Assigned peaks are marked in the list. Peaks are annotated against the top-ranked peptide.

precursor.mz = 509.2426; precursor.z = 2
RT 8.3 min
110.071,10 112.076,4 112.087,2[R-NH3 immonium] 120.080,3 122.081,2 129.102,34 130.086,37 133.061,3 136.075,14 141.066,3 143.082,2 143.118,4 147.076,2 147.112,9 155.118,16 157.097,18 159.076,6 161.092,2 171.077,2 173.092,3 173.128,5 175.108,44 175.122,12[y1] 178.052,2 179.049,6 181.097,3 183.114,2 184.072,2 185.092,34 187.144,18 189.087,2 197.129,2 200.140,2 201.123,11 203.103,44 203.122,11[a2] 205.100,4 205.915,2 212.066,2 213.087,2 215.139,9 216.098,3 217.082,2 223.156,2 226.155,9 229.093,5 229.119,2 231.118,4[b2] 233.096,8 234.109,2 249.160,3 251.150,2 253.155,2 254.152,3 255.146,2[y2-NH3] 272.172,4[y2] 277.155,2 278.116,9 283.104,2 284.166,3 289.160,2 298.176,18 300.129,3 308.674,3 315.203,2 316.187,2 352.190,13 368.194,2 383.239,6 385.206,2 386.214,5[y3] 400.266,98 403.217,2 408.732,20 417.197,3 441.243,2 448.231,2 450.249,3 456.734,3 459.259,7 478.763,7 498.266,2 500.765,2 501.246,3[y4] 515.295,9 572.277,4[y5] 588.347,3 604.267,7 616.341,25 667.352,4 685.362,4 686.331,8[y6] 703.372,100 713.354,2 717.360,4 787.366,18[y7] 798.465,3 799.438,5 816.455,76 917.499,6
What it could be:
1. VMTNADNPR [probable]
Modifications: none | Chemical formula: C40H68N14O15S | Theoretical neutral mass: 1016.4709 Da | Error: -0.3 ppm | Share of listed intensity explained: 8% | Bond coverage: 7 of 8 | Observed mass: 1016.471 Da | Specificity: one end was not made by the enzyme

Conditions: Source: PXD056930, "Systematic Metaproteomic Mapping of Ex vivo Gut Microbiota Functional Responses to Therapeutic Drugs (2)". Experimental condition: organism: human gut metagenome; material: feces (ex vivo cultured gut microbiota). The sample was digested using trypsin. Recorded with HCD fragmentation (instrument: Orbitrap Exploris 480).